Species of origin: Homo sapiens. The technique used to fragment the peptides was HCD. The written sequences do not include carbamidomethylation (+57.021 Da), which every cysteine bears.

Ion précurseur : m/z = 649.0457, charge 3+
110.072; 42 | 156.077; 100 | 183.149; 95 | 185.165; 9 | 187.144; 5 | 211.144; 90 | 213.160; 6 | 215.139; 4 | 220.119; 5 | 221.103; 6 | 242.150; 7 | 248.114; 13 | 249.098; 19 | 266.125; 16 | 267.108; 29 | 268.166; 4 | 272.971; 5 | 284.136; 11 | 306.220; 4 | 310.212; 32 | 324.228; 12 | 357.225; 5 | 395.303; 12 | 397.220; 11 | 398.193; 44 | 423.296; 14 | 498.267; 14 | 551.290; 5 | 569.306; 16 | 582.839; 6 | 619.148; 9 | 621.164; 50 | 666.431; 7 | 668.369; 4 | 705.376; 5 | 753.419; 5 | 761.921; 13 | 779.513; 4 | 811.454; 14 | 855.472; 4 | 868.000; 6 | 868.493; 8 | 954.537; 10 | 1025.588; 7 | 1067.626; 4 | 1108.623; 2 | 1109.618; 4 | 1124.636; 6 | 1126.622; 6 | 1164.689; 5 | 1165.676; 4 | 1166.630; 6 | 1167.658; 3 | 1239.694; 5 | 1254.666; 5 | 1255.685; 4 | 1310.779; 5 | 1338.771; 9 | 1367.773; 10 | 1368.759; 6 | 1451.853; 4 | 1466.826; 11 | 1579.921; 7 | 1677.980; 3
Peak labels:
m/z 156.08: y1 +H
m/z 284.14: y2 +Q
m/z 397.22: y3 +L
m/z 498.27: y4 +T
m/z 569.31: y5 +A
m/z 668.37: y6 +V
m/z 705.38: y13^2
m/z 761.92: y14^2 +L
m/z 811.45: y15^2 +V
m/z 868.00: y16^2 +L
m/z 211.14: b2 +IP
m/z 324.23: b3 +L
m/z 423.30: b4 +V
m/z 779.51: b7 +LSR
m/z 266.13: y2-H2O
m/z 267.11: y2-NH3
m/z 551.29: y5-H2O
m/z 306.22: b3-H2O
m/z 183.15: a2
m/z 395.30: a4
m/z 185.17: internal LV-CO
m/z 187.14: internal TL-CO
m/z 213.16: internal LV
m/z 215.14: internal TL
m/z 242.15: internal LQ
m/z 310.21: internal PLV
m/z 357.23: internal LSR
m/z 666.43: internal PLVLSR
m/z 110.07: imm(H)
Candidate: IPLVLSRPLSSNVATLQH - 99%
Modifications: none; Formula: C87H149N25O25; Theoretical neutral mass: 1944.1156 Da; Precursor mass error: -0.2 ppm; Bonds covered: 11 of 17; From protein: Suppressor of cytokine signaling 3 (SOCS3, O14543); Species: Homo sapiens; Measured neutral mass: 1944.115 Da